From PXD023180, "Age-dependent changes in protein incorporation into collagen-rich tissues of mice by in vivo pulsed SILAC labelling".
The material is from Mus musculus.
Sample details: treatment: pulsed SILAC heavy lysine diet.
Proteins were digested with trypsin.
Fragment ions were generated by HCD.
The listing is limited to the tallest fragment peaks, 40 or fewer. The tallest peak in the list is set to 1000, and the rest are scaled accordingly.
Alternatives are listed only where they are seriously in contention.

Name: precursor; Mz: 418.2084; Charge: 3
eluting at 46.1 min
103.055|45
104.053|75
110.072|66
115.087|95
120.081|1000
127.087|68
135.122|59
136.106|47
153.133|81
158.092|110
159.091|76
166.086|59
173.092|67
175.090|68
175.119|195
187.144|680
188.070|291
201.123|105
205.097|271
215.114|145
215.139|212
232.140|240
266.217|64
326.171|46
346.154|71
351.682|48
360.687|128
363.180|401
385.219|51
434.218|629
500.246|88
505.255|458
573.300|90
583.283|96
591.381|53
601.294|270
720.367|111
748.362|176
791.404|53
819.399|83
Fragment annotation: {"104.053": "Imm-M", "120.081": "Imm-F", "158.092": "y1-NH3", "175.119": "y1", "201.123": "a2", "215.114": "y2-NH3", "232.140": "y2", "346.154": "y3-NH3", "363.180": "y3", "385.219": "b3", "434.218": "y4", "500.246": "b4", "505.255": "y5", "573.300": "a5", "583.283": "b5-H2O", "601.294": "b5", "720.367": "a6", "748.362": "b6", "791.404": "a7", "819.399": "b7"}
Peptide: DLRDTFAAMGR - very strong
Molecular formula: C52H85N17O17S | Mass error: +0.3 ppm | Share of listed intensity explained: 64% | Cleavages seen: 8 of 10 | Observed mass: 1251.603 Da | Specificity: one end was not made by the enzyme